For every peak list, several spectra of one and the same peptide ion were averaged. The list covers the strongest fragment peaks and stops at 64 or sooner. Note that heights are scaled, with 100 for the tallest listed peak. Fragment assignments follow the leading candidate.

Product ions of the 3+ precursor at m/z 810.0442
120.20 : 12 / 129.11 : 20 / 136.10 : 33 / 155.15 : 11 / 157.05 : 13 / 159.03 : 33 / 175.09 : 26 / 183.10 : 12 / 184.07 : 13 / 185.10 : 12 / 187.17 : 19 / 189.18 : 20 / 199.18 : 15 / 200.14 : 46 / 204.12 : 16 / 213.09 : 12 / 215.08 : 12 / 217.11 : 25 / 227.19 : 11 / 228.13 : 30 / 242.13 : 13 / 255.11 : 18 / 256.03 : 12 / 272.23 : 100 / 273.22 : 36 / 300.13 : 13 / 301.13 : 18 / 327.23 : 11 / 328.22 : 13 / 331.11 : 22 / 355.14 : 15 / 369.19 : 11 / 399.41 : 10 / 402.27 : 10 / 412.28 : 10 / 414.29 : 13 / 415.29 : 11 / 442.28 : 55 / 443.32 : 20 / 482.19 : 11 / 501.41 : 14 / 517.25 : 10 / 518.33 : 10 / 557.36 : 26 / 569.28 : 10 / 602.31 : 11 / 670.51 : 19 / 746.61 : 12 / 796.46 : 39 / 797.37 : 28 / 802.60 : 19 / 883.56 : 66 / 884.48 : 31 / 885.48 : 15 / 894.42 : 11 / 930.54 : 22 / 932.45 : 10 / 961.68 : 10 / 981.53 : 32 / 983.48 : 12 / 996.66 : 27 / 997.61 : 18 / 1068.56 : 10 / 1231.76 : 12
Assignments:
120.20  F immonium
159.03  W immonium
175.09  y(1)
189.18  a(2)
199.18  b(2)-H2O
217.11  b(2)
272.23  y(2)
331.11  b(3)
442.28  y(4)
443.32  y(4) isotope
517.25  b(4)
557.36  y(5)
670.51  y(6)
796.46  b(15)++ or y(8)-H3PO4
894.42  y(8)
932.45  b(8)-NH3
981.53  y(9)
996.66  y(10)-H3PO4
997.61  y(10)-H3PO4 isotope
Leading candidate: SENWFVDALNSAISGS[Phospho]LDGIPR
Assignment confidence: good
Close rivals: SENWFVDALNSAIS[Phospho]GSLDGIPR (speculative)
Mods: phosphorylation on S16; Chemical formula: C103H159N28O38P; Calculated mass: 2427.1108 Da; Bonds covered: 10 of 21

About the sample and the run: The biological source of the sample is Zea mays. MS2 fragmentation method: HCD. Fragment masses are of low resolution, good to about 0.5 m/z.